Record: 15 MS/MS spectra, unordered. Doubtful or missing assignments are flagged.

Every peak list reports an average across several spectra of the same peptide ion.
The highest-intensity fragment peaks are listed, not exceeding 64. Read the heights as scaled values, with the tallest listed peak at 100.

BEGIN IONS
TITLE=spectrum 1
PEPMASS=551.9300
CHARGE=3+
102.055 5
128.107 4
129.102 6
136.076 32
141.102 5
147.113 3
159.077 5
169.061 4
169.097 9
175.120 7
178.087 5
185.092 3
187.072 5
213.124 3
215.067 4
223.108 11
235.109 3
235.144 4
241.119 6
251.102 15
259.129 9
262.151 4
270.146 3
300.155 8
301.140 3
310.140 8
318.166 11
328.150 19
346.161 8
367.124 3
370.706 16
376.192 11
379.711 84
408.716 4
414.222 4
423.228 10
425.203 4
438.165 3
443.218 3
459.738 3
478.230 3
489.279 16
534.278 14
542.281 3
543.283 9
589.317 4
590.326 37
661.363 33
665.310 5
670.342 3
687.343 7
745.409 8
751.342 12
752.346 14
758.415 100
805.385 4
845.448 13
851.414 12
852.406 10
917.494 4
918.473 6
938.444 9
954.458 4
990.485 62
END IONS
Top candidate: EGESAYVLYDDKHK
How sure: 90%
Matched intensity: 10%
What each peak is:
136.08  imm Y
918.47  y7
129.10  y1-H2O
187.07  b2
159.08  a2
102.06  a1
805.39  y6
169.06  b2-H2O
147.11  y1
459.74  y7(2+)

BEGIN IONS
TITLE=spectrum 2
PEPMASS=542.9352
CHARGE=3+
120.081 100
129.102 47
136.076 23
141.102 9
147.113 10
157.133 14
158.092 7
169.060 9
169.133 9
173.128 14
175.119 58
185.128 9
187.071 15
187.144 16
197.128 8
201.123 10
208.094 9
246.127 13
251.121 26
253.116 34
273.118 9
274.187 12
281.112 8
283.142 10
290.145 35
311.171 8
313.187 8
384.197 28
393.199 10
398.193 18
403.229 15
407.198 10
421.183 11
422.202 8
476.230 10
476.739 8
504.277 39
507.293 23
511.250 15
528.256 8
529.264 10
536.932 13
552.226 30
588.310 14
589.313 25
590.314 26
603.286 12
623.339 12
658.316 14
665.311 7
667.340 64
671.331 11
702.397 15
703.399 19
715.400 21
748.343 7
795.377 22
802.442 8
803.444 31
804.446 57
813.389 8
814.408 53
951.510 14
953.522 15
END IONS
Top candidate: EGVKDFHFYTLN[+0.9840]R
How sure: 99%
Matched intensity: 45%
Protein: 5,10-methylenetetrahydrofolate reductase (metF, P0AEZ1)
What each peak is:
120.08  imm F
667.34  y5
175.12  y1
814.41  y6
504.28  y4
290.15  y2
136.08  imm Y
795.38  b7-H2O
398.19  b7-H2O(2+)
511.25  b5-H2O
403.23  y3
187.07  b2
658.32  b6-H2O
536.93  precursor-H2O(3+)
671.33  y10(2+)
407.20  b7(2+)
529.26  b5
169.06  b2-H2O
273.12  y2-NH3
813.39  b7
528.26  internal KDFH
158.09  y1-NH3

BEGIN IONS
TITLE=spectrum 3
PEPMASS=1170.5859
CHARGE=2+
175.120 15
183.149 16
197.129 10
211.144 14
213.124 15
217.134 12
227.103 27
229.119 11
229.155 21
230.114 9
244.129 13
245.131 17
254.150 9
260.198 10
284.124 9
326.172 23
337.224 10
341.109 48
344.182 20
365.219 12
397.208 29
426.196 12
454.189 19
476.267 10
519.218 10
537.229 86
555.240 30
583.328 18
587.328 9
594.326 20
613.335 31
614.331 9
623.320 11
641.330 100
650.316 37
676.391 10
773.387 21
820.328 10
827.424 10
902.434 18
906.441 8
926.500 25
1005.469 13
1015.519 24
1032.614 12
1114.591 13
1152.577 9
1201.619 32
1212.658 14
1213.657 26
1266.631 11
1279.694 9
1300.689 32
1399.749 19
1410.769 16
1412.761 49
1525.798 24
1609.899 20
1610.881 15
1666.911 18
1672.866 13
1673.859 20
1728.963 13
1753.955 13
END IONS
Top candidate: E[-18.0106]N[+0.9840]GGLTLFN[+0.9840]PTPYYLTVTDLK
How sure: 99%
Matched intensity: 27%
What each peak is:
537.23  b6-H2O
341.11  b4
650.32  b7-H2O
555.24  b6
1525.80  y13
1673.86  y14 M+1
454.19  b5
1410.77  y12
1212.66  y10
1672.87  y14
426.20  a5
476.27  y4
260.20  y2
676.39  y6

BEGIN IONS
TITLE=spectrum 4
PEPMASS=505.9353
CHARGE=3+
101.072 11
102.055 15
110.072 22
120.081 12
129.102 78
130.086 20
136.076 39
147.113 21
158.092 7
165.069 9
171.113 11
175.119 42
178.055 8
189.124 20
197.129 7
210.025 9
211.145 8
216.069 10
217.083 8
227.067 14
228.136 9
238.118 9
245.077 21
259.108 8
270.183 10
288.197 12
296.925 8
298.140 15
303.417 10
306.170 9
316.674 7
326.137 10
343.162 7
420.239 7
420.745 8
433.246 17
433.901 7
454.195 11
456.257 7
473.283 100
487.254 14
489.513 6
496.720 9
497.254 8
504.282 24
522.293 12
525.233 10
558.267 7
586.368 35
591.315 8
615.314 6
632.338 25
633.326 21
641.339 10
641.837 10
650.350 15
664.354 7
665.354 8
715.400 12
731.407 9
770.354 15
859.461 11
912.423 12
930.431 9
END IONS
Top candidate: EKHYVGSEIGQLR
How sure: 98%
Matched intensity: 33%
What each peak is:
473.28  y4
175.12  y1
136.08  imm Y
586.37  y5
110.07  imm H
102.06  a1
912.42  b8-H2O
101.07  imm Q
859.46  y8
930.43  b8
558.27  b4
456.26  y4-NH3
158.09  y1-NH3

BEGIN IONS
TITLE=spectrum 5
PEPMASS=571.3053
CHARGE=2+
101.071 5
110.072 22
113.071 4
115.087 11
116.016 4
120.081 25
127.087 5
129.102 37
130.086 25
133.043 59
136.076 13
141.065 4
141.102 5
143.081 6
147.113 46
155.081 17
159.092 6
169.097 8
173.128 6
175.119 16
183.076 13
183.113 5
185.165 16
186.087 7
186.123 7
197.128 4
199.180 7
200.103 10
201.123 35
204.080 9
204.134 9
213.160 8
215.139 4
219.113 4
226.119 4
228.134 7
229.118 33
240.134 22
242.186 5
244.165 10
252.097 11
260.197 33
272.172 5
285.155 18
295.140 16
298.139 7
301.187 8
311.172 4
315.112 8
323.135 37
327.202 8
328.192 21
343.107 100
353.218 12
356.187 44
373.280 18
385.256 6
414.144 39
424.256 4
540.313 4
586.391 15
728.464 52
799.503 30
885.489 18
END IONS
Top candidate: E[-18.0106]AC[+57.0215]AAANVLLK
How sure: 99%
Matched intensity: 53%
Protein: Deoxyribose-phosphate aldolase (deoC, P0A6L0)
What each peak is:
343.11  b3
133.04  imm C(cam)
728.46  y7
147.11  y1
356.19  internal AANV
414.14  b4
129.10  y1-H2O
260.20  y2
799.50  y8
130.09  y1-NH3
373.28  y3
285.16  internal ANV
155.08  a2
586.39  y5
183.08  b2
315.11  a3
327.20  internal NVL
242.19  y2-H2O

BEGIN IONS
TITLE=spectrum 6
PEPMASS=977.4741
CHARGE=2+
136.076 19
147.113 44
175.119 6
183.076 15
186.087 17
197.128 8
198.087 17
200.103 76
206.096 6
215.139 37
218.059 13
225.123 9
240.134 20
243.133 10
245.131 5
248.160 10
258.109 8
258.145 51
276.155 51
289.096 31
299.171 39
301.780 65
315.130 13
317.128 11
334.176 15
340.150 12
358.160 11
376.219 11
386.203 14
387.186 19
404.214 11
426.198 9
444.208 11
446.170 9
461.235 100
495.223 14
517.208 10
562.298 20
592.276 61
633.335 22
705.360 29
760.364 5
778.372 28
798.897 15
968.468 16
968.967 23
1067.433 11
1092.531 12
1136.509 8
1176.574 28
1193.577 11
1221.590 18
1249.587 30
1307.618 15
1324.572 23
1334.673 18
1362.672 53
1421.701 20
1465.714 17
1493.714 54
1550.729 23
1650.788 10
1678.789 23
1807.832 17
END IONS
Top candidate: EIDYTRPTC[+57.0215]ILMGQEK
How sure: 99%
Matched intensity: 65%
Protein: tRNA (guanosine(18)-2'-O)-methyltransferase (trmH, P0AGJ2)
What each peak is:
461.24  y4
592.28  y5
1493.71  b12
1362.67  b11
276.16  y2
258.15  y2-H2O
147.11  y1
215.14  a2
1249.59  b10
705.36  y6
778.37  b6
1176.57  y10
1678.79  b14
1550.73  b13
968.97  precursor-NH3(2+)
387.19  y3-NH3
136.08  imm Y
1221.59  a10
1334.67  a11
1465.71  a12
1807.83  b15
186.09  internal GQ
968.47  precursor-H2O(2+)
798.90  y13(2+)
386.20  y3-H2O
315.13  internal GQE
340.15  b3-H2O
444.21  y4-NH3
404.21  y3
358.16  b3
317.13  internal MGQ
243.13  b2
1650.79  a14
225.12  b2-H2O
446.17  internal MGQE
258.11  internal QE
1136.51  b9
245.13  internal LM
760.36  b6-H2O

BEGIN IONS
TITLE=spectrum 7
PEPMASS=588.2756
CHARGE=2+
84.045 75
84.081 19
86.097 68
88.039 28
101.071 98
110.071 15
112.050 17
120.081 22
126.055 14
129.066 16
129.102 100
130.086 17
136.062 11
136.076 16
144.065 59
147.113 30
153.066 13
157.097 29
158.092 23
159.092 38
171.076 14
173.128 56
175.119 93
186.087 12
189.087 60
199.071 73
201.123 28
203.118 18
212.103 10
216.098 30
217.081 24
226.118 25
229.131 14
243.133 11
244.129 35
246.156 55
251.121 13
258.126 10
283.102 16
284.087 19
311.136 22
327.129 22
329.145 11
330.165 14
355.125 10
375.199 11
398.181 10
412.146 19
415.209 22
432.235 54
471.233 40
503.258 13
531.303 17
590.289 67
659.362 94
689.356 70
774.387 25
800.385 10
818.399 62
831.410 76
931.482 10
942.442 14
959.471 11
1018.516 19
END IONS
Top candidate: DTQGDAGVWAR
How sure: 99%
Matched intensity: 47%
What each peak is:
101.07  imm Q
659.36  y6
175.12  y1
831.41  y8
84.05  imm Q-NH3
199.07  b2-H2O
189.09  a2
246.16  y2
432.24  y3
471.23  y9-H2O(2+)
159.09  imm W
88.04  a1
774.39  y7
217.08  b2
158.09  y1-NH3
327.13  b3-H2O
415.21  y3-NH3
531.30  y4
229.13  y2-NH3
942.44  y9-NH3
959.47  y9

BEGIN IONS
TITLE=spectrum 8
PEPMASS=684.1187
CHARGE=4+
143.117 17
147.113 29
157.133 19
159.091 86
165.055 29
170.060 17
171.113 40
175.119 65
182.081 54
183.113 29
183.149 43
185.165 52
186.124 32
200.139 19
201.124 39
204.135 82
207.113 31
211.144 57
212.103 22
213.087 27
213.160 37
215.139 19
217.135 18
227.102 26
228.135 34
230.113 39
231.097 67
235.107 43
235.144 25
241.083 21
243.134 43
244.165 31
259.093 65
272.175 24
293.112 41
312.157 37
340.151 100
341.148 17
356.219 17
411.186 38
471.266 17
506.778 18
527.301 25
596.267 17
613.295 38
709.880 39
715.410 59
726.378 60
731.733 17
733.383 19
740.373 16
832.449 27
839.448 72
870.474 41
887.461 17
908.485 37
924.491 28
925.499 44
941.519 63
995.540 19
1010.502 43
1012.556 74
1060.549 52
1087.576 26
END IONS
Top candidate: EEVAINSLRPGDVIEVAAGGRLPADGK
How sure: 60%
What each peak is:
340.15  b3-H2O
204.14  y2
1012.56  b9
231.10  a2
259.09  b2
941.52  y10
870.47  y9
411.19  b4-H2O
186.12  y2-H2O
147.11  y1
924.49  y10-NH3
1087.58  y22-H2O(2+)
241.08  b2-H2O
506.78  b9(2+)
471.27  y10(2+)
341.15  internal PADG

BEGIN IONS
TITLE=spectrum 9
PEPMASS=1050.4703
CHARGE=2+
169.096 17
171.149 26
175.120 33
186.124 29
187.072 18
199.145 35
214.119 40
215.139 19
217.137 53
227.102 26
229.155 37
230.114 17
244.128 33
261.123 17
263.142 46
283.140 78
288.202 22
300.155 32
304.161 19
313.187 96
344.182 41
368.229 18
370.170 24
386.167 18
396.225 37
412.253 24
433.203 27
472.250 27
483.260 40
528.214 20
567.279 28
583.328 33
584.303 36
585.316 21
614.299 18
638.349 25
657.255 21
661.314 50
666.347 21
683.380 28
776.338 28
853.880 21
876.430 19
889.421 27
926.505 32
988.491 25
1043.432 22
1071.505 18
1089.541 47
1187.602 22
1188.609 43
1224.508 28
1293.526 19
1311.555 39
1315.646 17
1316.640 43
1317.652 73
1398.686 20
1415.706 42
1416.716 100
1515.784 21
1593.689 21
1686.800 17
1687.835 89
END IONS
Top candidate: EGIMDEGESLYSPANIMLM
How sure: 90%
Matched intensity: 14%
Protein: Protein translocase subunit SecA (secA, P10408)
What each peak is:
263.14  y2
1311.56  b12
300.16  b3
1224.51  b11
1043.43  b10-H2O
657.26  b6-H2O
1593.69  b15
528.21  b5-H2O
876.43  y8
1293.53  b12-H2O
187.07  b2

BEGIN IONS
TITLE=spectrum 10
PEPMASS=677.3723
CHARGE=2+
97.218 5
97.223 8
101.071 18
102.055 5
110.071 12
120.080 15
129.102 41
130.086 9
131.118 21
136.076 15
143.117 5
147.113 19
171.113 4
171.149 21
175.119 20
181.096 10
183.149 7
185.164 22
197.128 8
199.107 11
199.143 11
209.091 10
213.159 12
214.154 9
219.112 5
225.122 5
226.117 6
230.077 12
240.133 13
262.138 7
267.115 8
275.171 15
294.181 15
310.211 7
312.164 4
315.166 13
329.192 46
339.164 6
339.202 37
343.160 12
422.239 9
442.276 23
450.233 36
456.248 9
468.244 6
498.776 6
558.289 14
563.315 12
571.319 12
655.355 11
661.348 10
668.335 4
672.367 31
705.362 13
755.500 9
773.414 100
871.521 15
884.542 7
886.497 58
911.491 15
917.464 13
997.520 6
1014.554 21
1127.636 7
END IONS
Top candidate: EPLQITTELPGR
How sure: 99%
Matched intensity: 48%
Protein: Multidrug efflux pump subunit AcrA (acrA, P0AE06)
What each peak is:
773.41  y7
886.50  y8
329.19  y3
339.20  internal PLQ
450.23  b4-H2O
672.37  y6
442.28  y4
1014.55  y9
175.12  y1
101.07  imm Q
571.32  y5
563.32  b5-H2O
199.11  a2
209.09  b2-H2O
1127.64  y10
997.52  y9-NH3
468.24  b4
498.78  y9-H2O(2+)
102.06  a1
312.16  y3-NH3

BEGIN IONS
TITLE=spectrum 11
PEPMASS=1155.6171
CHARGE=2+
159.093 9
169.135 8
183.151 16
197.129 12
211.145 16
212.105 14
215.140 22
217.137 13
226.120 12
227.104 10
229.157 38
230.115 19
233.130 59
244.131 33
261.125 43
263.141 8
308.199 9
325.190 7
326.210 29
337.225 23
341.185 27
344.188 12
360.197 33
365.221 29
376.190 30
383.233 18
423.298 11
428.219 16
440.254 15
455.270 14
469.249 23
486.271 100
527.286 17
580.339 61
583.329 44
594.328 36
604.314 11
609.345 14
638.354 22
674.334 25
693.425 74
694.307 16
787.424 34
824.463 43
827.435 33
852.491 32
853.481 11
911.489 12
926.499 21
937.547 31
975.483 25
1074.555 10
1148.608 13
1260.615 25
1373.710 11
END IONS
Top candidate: E[-18.0106]LLLELMLLADVGMLGMPNAGK
How sure: 90%
Matched intensity: 35%
Protein: GTPase ObgE/CgtA (obgE, P42641)
What each peak is:
486.27  y5
693.43  b6
580.34  b5
824.46  b7
787.42  y8
937.55  b8
674.33  y7
975.48  y10
1260.62  y13
469.25  y5-NH3
197.13  a2
1373.71  y14
1074.56  y11

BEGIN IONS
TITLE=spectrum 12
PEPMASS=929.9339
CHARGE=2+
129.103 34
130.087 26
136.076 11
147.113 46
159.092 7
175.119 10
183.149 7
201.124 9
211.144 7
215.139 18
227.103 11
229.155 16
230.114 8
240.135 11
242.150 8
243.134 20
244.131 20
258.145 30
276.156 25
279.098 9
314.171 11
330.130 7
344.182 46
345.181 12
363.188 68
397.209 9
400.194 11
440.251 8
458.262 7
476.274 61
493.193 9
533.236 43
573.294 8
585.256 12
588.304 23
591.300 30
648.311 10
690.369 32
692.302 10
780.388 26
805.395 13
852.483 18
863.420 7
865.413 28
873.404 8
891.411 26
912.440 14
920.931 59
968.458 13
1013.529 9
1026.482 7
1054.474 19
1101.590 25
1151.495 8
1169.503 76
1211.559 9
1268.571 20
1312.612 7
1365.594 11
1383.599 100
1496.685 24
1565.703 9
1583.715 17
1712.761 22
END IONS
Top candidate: ENRFTGWYDVDLSEK
How sure: 99%
Matched intensity: 72%
Protein: 2,3-bisphosphoglycerate-dependent phosphoglycerate mutase (gpmA, P62707)
What each peak is:
1383.60  b11
1169.50  b9
363.19  y3
476.27  y4
920.93  precursor-H2O(2+)
147.11  y1
129.10  y1-H2O
690.37  y6
258.15  y2-H2O
591.30  y5
865.41  y14(2+)
891.41  b7
130.09  y1-NH3
276.16  y2
1496.69  b12
1712.76  b14
1268.57  b10
1054.47  b8
1583.72  b13
805.40  y7
968.46  y8
585.26  b9(2+)
345.18  y3-H2O
1365.59  b11-H2O
136.08  imm Y
400.19  b3
648.31  b5
692.30  b11(2+)
493.19  internal YDVD
1211.56  y10
201.12  internal LS
279.10  internal YD
1565.70  b13-H2O
573.29  y5-H2O
873.40  b7-H2O
1151.50  b9-H2O
1312.61  y11
458.26  y4-H2O
863.42  a7
330.13  internal DVD
159.09  imm W
1026.48  a8

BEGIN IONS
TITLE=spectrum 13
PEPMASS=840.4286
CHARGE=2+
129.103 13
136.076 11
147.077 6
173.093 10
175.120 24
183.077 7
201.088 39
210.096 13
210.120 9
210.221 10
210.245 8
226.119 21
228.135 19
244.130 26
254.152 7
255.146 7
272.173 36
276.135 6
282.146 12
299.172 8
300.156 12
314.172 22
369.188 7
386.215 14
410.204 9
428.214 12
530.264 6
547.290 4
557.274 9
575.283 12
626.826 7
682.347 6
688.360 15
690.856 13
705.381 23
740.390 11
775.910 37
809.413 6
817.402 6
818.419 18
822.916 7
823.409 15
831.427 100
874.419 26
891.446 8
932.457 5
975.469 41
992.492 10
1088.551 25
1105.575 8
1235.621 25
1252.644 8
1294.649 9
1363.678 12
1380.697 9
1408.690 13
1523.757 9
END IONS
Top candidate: EAVQFLTGEYRNPR
How sure: 99%
Matched intensity: 71%
Protein: Thymidine phosphorylase (deoA, P07650)
What each peak is:
831.43  precursor-H2O(2+)
201.09  b2
775.91  y13(2+)
272.17  y2
874.42  y7-NH3
1088.55  y9-NH3
1235.62  y10-NH3
175.12  y1
705.38  y5
228.14  internal VQ
386.22  y3
1408.69  b12
690.86  y11(2+)
575.28  b5
428.21  b4
300.16  b3
1363.68  y11-NH3
282.15  b3-H2O
136.08  imm Y
740.39  y12(2+)
992.49  y8
173.09  a2
410.20  b4-H2O
557.27  b5-H2O
1294.65  b11
1380.70  y11
299.17  internal AVQ
1252.64  y10
1105.58  y9
891.45  y7
255.15  y2-NH3
183.08  b2-H2O
626.83  y10(2+)
369.19  y3-NH3
817.40  y6-NH3
276.14  internal QF
682.35  y11-NH3(2+)
547.29  a5

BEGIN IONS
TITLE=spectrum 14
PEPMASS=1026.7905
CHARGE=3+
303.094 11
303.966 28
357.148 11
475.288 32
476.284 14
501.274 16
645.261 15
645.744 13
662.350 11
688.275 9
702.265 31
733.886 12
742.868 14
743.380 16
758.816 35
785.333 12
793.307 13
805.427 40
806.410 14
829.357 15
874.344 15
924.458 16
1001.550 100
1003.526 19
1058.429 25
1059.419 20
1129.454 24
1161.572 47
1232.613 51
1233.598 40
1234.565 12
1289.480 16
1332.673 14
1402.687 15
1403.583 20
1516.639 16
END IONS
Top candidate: DPDGEERC[+57.0215]VAC[+57.0215]NLC[+57.0215]AVAC[+57.0215]PVGC[+57.0215]ISLQK
How sure: 90%
Matched intensity: 68%
Protein: NADH-quinone oxidoreductase subunit I (nuoI, P0AFD6)
What each peak is:
1001.55  y9
1232.61  y11
1161.57  y10
805.43  y7
1233.60  y11 M+1
758.82  b13(2+)
475.29  y4
702.27  b12(2+)
1058.43  b9
1129.45  b10
1059.42  b9 M+1
1289.48  b11
501.27  y9(2+)
1516.64  b13
645.26  b11(2+)
874.34  b15(2+)
1402.69  y13
476.28  y4 M+1

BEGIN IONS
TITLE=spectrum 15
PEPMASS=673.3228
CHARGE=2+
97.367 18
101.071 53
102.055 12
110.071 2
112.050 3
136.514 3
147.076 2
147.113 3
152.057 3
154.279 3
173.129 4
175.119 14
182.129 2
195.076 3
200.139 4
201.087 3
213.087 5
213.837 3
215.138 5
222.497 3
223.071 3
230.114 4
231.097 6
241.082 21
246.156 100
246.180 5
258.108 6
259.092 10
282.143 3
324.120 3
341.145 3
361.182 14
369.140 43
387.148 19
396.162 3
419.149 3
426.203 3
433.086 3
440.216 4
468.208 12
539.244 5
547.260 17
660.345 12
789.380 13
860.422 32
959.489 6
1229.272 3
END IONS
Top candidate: EEQVAEIWN[+0.9840]AR
How sure: 99%
Matched intensity: 80%
Protein: LPS-assembly protein LptD (lptD, P31554)
What each peak is:
246.16  y2
101.07  imm Q
369.14  b3-H2O
860.42  y7
241.08  b2-H2O
387.15  b3
547.26  y4
175.12  y1
361.18  y3
789.38  y6
468.21  b4-H2O
102.06  a1
660.35  y5
259.09  b2
959.49  y8
231.10  a2
258.11  internal EQ
539.24  b5-H2O
230.11  internal EQ-CO
201.09  internal AE

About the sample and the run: Organism: Escherichia coli. The method of fragmentation was HCD.